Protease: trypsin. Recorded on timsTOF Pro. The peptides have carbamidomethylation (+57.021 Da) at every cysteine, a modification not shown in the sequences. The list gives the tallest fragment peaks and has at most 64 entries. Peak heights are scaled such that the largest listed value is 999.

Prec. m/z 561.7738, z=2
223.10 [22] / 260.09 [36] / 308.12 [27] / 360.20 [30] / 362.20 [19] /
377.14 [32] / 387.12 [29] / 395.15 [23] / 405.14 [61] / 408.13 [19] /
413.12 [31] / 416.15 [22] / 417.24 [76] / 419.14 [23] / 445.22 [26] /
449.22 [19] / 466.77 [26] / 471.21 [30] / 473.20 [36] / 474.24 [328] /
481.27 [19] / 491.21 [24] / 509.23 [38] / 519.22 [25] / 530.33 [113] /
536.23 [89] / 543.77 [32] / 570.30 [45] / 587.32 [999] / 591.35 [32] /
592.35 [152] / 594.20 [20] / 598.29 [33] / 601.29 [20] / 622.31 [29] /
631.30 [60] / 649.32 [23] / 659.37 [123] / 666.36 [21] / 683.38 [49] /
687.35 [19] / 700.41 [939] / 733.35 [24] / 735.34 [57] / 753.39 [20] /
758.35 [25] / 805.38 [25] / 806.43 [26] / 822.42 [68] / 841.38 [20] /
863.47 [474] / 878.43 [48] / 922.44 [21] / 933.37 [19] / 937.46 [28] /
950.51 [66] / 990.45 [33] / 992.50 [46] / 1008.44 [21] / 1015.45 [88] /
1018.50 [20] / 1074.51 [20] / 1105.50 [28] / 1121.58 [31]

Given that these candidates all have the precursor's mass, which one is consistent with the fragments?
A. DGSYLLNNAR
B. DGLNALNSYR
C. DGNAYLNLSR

Result: A, DGSYLLNNAR. Matched b and y ions per candidate: 9 for A, 1 for B and 1 for C.

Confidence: confident, 99%
Peak identities: 587.32: y5 | 700.41: y6 | 863.47: y7 | 474.24: y4 | 536.23: b5 | 950.51: y8 | 405.14: b4-H2O | 631.30: b6-H2O | 683.38: y6-NH3 | 570.30: y5-NH3 | 260.09: b3 | 360.20: y3 | 308.12: internal-GSY | 649.32: b6